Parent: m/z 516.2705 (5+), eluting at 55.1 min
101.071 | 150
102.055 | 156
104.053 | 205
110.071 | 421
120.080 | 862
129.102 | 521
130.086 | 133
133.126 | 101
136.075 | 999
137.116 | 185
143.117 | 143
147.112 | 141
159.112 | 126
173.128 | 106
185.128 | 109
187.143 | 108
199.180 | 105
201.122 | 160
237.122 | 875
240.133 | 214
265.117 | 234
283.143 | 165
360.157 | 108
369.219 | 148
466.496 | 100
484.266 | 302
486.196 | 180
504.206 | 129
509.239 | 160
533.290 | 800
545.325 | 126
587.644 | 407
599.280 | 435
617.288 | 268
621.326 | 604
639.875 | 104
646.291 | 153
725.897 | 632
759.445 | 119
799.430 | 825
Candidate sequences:
1. EKMDLVTYFGKRPPGVLHC(cam)TTK (fairly confident)
Molecular formula: C115H185N31O32S2; Calculated mass: 2576.3243 Da; Precursor mass error: -3.2 ppm; Explained intensity: 85%; Protein match: 2',3'-cyclic-nucleotide 3'-phosphodiesterase (CNP, P09543); Residues: 234-255; Neutral mass: 2576.316 Da; Stretches of unproven order: E1-D4, G10-L17, C19-T21
Peaks accounted for: a1 (102.06); imm(M) (104.05); imm(H) (110.07); imm(F) (120.08); y1-H2O (129.10); y1-NH3 (130.09); imm(Y) (136.08); y1 (147.11); int(VT-CO) (173.13); int(VT) (201.12); int(TY-CO) (237.12); b2-H2O (240.13); int(TY) (265.12); int(MDL) (360.16); y13^3 (484.27); b4-H2O (486.20); b4 (504.21); y4 (509.24); y14^3 (533.29); y15^3 (587.64); b5-H2O (599.28); b5 (617.29); y16^3 (621.33); y5 (646.29); y13^2 (725.90); y14^2 (799.43)

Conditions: This one is from Homo sapiens. The sample: extract: whole proteome; method: triplex SILAC (light/medium/heavy), basic reversed-phase fractionation, Q Exactive; silac mix: light lenalidomide 1 uM, medium lenalidomide 10 uM, heavy DMSO; fraction: 22. Proteolysis: trypsin. Fragmented using HCD.